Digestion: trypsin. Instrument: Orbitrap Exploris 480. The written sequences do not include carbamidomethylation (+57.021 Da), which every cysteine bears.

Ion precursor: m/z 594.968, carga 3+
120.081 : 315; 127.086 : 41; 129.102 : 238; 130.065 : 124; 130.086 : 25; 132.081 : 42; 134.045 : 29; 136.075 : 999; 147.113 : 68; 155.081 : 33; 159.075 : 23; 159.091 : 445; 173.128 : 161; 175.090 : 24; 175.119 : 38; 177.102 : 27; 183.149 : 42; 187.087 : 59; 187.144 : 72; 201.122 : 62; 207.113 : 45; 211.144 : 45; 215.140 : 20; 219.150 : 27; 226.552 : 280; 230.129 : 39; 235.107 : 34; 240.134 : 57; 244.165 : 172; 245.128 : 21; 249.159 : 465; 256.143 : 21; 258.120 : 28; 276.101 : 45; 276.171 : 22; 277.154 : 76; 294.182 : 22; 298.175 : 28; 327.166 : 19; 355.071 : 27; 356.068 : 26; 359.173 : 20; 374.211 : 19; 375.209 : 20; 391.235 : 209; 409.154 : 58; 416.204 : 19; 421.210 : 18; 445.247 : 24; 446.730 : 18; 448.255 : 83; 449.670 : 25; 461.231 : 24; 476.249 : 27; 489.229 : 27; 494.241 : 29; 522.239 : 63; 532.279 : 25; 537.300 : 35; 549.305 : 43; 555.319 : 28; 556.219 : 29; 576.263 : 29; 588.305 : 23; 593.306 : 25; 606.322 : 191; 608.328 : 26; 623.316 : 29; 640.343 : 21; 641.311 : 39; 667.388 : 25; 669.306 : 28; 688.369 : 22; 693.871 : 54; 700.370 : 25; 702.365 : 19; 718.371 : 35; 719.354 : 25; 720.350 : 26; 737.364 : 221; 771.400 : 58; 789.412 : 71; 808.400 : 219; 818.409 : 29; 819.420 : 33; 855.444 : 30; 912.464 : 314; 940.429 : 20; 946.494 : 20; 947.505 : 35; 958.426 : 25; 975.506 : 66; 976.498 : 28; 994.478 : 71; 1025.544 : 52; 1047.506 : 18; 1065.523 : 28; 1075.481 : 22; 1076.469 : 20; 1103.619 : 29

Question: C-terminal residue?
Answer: Lysine, symbol K.

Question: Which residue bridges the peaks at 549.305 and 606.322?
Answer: The difference is 57.017, which corresponds to glycine (G), residue mass 57.021.

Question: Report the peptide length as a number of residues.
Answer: Number of residues: 16.

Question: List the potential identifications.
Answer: EKSPLYAWAMGTGPFK
Est. probability: 0.99
Next best: none close

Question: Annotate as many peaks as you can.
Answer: 147.11 = y1 | 294.18 = y2 | 391.24 = y3 | 448.26 = y4 | 549.31 = y5 | 606.32 = y6 | 737.36 = y7 | 808.40 = y8 | 994.48 = y9 | 1065.52 = y10 | 555.32 = b5 | 718.37 = b6 | 789.41 = b7 | 975.51 = b8 | 129.10 = y1-H2O | 130.09 = y1-NH3 | 276.17 = y2-H2O | 277.15 = y2-NH3 | 374.21 = y3-NH3 | 532.28 = y5-NH3 | 588.31 = y6-H2O | 719.35 = y7-H2O | 720.35 = y7-NH3 | 489.23 = y9-NH3^2 | 1047.51 = y10-H2O | 818.41 = y15-H2O^2 | 240.13 = b2-H2O | 327.17 = b3-H2O | 537.30 = b5-H2O | 700.37 = b6-H2O | 771.40 = b7-H2O | 127.09 = internal GP-CO | 155.08 = internal GP | 159.08 = internal GT | 183.15 = internal PL-CO | 207.11 = internal YA-CO | 211.14 = internal PL | 235.11 = internal YA | 245.13 = internal PF | 298.18 = internal SPL | 445.25 = internal PLYA | 702.37 = internal PLYAWA | 120.08 = imm(F) | 136.08 = imm(Y) | 159.09 = imm(W)
Probably co-isolated: YLGGMYIFPK, charge 2, m/z 594.81; its peaks: 244.17 = y2 | 522.24 = b5 | 855.44 = y7 | 912.46 = y8 | 1025.54 = y9